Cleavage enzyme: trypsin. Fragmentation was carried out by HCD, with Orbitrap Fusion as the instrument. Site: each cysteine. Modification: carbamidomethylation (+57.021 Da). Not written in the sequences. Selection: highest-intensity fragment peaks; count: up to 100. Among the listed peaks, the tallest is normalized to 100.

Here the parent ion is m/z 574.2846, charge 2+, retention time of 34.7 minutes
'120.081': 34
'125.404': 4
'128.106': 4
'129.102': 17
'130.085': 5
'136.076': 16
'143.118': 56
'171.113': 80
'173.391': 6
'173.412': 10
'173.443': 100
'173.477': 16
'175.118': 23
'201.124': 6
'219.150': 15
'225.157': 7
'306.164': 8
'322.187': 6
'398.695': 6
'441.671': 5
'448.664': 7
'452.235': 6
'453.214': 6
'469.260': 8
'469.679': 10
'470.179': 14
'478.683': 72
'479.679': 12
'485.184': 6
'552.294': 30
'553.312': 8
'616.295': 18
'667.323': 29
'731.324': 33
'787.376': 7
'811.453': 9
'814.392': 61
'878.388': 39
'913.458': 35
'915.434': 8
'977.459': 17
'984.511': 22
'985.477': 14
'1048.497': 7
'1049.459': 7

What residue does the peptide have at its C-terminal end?
It is arginine (R).

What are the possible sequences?
VAVFDM(ox)FFR, almost certain, 99%

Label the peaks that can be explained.
175.12 -> y1, 322.19 -> y2, 469.26 -> y3, 616.30 -> y4, 731.32 -> y5, 878.39 -> y6, 977.46 -> y7, 1048.50 -> y8, 171.11 -> b2, 452.24 -> y3-NH3, 552.29 -> y4-CH4SO, 667.32 -> y5-CH4SO, 814.39 -> y6-CH4SO, 913.46 -> y7-CH4SO, 143.12 -> a2, 120.08 -> immonium F

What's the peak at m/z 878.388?
The m/z 878.388 peak is y6, meaning the last 6 residues (FDMFFR), charge 1+.